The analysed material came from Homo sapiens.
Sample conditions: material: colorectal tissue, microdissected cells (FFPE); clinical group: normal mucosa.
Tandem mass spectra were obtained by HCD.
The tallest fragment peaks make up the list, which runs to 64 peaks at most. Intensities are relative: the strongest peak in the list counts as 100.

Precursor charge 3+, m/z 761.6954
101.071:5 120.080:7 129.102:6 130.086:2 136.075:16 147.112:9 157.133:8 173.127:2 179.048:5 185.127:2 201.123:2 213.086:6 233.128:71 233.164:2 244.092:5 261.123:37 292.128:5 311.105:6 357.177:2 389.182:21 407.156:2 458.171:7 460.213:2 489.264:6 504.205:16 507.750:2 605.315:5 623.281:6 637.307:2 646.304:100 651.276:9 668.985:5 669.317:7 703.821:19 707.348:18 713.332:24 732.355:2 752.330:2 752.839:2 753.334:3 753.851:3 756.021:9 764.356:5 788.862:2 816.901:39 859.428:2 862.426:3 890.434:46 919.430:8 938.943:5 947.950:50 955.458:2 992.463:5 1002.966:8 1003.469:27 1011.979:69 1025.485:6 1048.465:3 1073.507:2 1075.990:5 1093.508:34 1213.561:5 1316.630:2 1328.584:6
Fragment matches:
m/z 179.05: y1
m/z 707.35: y6
m/z 919.43: y8
m/z 460.21: y8(2+)
m/z 1048.47: y9
m/z 646.30: y11(2+)
m/z 703.82: y12(2+)
m/z 816.90: y14(2+)
m/z 890.43: y15(2+)
m/z 947.95: y16(2+)
m/z 1011.98: y17(2+)
m/z 1093.51: y18(2+)
m/z 261.12: b2
m/z 389.18: b3
m/z 504.21: b4
m/z 651.28: b5
m/z 764.36: b6
m/z 992.46: b8
m/z 788.86: b13(2+)
m/z 1003.47: b17(2+)
m/z 637.31: y11-H2O(2+)
m/z 938.94: y16-H2O(2+)
m/z 1002.97: y17-H2O(2+)
m/z 859.43: b7-H2O
m/z 233.13: a2
m/z 623.28: a5
m/z 756.02: prec-NH3(3+)
m/z 213.09: internal PD
m/z 244.09: internal QD
m/z 292.13: internal YQ
m/z 407.16: internal YQD
m/z 101.07: imm. Q
m/z 120.08: imm. F
m/z 136.08: imm. Y
Likeliest peptide: PYQDFIIDSREPDATTRVC(cam)
Probability correct: 99%
Runners-up: nothing close
Elemental formula: C98H151N27O34S | Calculated mass: 2282.0637 Da | Matched intensity: 83% | Protein's organism: Homo sapiens | Residues whose order the peaks leave open: S9-R10, P12-D13, A14-R17